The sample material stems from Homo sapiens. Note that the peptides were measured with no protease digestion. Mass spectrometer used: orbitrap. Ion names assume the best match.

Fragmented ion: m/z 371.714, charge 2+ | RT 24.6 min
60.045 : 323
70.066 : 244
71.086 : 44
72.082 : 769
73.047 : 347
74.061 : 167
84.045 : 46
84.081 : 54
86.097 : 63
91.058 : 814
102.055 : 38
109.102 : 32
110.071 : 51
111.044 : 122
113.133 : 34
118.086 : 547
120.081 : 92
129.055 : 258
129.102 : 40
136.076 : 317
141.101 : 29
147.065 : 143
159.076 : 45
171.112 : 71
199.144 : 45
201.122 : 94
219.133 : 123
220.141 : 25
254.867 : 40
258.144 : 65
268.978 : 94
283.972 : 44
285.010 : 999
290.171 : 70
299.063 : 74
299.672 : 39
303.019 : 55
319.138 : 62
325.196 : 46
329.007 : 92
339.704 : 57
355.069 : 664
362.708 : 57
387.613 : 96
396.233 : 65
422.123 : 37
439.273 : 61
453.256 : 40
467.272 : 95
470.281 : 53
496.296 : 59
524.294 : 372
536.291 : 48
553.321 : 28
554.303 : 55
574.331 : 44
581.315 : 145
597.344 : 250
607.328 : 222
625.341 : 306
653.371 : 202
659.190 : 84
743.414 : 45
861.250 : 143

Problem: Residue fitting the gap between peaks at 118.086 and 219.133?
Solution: The gap equals 101.047 and corresponds to threonine (T), which has a residue mass of 101.048.

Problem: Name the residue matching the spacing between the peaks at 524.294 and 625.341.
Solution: The interval measures 101.047 and matches threonine (T), residue mass 101.048.

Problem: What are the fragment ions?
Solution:
| m/z | ion |
|---|---|
| 118.086 | y1 |
| 219.133 | y2 |
| 574.331 | y6 |
| 325.196 | b3 |
| 396.233 | b4 |
| 467.272 | b5 |
| 524.294 | b6 |
| 625.341 | b7 |
| 201.122 | y2-H2O |
| 258.144 | y3-H2O |
| 653.371 | y7-H2O |
| 607.328 | b7-H2O |
| 141.101 | a2 |
| 496.296 | a6 |
| 597.344 | a7 |
| 362.708 | parent-H2O²⁺ |
| 453.256 | internal PRAAG |
| 554.303 | internal PRAAGT |
| 70.066 | immonium P |
| 72.082 | immonium V |
| 74.061 | immonium T |

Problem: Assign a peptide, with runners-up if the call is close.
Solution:
* APRAAGTV (0.99)

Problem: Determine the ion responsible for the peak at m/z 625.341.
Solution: Peak at m/z 625.341, assigned b7: the first 7 residues (APRAAGT), charge 1+.

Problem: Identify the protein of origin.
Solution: Solute carrier family 38 member 10 (SLC38A10, Q9HBR0), residues 841 to 848.